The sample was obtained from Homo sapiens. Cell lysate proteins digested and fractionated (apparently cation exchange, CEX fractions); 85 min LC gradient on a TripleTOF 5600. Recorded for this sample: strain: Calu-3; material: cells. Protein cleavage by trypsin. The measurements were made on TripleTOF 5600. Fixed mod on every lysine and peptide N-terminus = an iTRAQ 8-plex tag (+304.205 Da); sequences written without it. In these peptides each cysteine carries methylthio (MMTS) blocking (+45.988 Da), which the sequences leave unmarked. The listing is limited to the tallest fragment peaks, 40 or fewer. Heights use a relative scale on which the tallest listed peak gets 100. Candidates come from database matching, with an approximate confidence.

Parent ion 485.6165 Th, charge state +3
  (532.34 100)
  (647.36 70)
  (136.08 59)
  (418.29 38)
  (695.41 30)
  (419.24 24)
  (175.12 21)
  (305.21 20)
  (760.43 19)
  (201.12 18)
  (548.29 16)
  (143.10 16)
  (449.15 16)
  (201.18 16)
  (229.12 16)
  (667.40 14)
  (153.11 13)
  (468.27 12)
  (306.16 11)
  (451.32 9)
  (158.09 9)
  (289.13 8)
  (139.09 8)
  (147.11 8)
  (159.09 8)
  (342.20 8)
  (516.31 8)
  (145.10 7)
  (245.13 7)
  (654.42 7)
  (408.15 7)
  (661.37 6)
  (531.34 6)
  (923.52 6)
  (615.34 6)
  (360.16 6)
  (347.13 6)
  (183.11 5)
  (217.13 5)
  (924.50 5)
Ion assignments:
y1+ +R 175.12
y2+ +M 306.16
y3+ +L 419.24
y5+ +DI 647.36
y6+ +L 760.43
b1+ +L 418.29
b2+ +N 532.34
b3+ +Y 695.41
b5+ +LD 923.52
y1-NH3+ 158.09
y2-NH3+ 289.13
a3+ 667.40
int. LD-CO 201.12
int. LD 229.12
int. LM 245.13
int. LDI 342.20
immonium Y 136.08
Match: LNYLDILMR
Match probability: 0.99
Modifications: only the fixed ones
Chemical formula: C59[13C]7H111N16[15N]O17S
Mass error: +0.5 ppm
From protein: Integrin alpha-6 (ITGA6, P23229)
Protein positions: 1007-1015
Measured neutral mass: 1453.828 Da